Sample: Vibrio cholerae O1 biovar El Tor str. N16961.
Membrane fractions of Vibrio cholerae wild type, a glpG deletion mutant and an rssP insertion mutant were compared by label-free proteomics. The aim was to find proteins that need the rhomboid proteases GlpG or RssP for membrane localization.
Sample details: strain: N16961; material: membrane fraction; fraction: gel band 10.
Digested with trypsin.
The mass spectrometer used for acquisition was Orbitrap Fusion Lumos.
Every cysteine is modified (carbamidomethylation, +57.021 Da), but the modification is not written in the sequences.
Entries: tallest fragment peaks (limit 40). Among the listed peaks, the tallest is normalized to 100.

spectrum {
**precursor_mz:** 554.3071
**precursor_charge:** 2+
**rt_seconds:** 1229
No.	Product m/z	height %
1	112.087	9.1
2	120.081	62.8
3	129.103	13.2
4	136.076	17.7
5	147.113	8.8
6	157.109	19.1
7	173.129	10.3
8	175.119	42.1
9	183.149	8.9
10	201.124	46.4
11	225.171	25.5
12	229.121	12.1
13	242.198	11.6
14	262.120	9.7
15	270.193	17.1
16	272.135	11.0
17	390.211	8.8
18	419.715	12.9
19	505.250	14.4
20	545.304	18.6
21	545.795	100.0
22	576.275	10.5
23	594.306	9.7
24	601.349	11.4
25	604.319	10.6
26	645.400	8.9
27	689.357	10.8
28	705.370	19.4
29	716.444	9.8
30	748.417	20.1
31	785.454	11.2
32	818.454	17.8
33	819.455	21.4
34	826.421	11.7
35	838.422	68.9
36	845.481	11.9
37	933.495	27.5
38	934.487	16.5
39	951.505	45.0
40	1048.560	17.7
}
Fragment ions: {"y1 +R": 175.119, "y5": 594.306, "y7 +PF": 838.422, "y7++": 419.715, "y8 +L": 951.505, "b2 +RL": 270.193, "b5 +PFS": 601.349, "b6 +F": 748.417, "b7 +A": 819.455, "b8 +N": 933.495, "y1-H2O": 157.109, "y2-NH3": 272.135, "y8-NH3": 934.487, "a2": 242.198, "parent-H2O++": 545.304, "parent-NH3++": 545.795, "imm(R-NH3)": 112.087, "imm(F)": 120.081}
Likeliest peptide: RLPFSFANR (prob. 99%)
Modified residues: none
Formula: C51H78N16O12
Mass error: +1.0 ppm
From protein: Type II secretion system ATPase E (epsE, P37093)
Taxon: Vibrio cholerae
Observed mass: 1106.600 Da